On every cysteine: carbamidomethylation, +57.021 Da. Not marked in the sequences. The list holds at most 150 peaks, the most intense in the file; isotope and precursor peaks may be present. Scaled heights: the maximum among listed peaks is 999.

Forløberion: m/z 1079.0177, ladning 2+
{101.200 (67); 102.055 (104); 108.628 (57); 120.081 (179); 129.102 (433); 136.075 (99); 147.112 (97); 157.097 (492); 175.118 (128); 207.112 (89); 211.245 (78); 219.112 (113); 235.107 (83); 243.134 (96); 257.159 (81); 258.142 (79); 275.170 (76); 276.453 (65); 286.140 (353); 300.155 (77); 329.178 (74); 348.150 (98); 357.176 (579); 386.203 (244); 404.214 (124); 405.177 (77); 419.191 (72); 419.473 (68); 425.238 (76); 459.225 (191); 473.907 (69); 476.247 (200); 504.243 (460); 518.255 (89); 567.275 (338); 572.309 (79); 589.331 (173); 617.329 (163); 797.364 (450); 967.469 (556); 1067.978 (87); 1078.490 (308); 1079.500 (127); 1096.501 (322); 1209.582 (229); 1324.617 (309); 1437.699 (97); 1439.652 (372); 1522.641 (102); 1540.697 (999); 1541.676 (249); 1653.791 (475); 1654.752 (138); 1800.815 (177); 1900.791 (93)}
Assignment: GVEAFITDDLEGLTEYEQK (99%)
Theoretical neutral mass: 2156.0161 Da; Mass error: +2.2 ppm; Intensity explained: 75%; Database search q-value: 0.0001; Neutral mass: 2156.021 Da; Stretches of unproven order: G1-V2, G12-L13, T14-E15
Ions assigned: y1+ = 147.11, y2+ = 275.17, y3+ = 404.21, y4+ = 567.28, y6+ = 797.36, y8+ = 967.47, y9+ = 1096.50, y10+ = 1209.58, y11+ = 1324.62, y12+ = 1439.65, y13+ = 1540.70, y14+ = 1653.79, b2+ = 157.10, b3+ = 286.14, b4+ = 357.18, b5+ = 504.24, b6+ = 617.33, y2-H2O+ = 257.16, y3-H2O+ = 386.20, a2+ = 129.10, a3+ = 258.14, a4+ = 329.18, a5+ = 476.25, a6+ = 589.33, internal AF = 219.11, internal LE = 243.13, internal VEA = 300.16, E immonium = 102.06, F immonium = 120.08, Y immonium = 136.08

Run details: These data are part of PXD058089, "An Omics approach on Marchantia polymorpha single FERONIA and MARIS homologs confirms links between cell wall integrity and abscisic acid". Organism of origin: Marchantia polymorpha. Sample details: run type: fraction series; material: thallus with rhizoids; pooled conditions: Tak-1, Tak-2, Mpfer-1, Mpmri-1; extract: strong cation exchange fractionation; fraction: SCX fraction 7. Proteolysis was carried out with trypsin. Precursors were fragmented using HCD; instrument: Q Exactive Plus.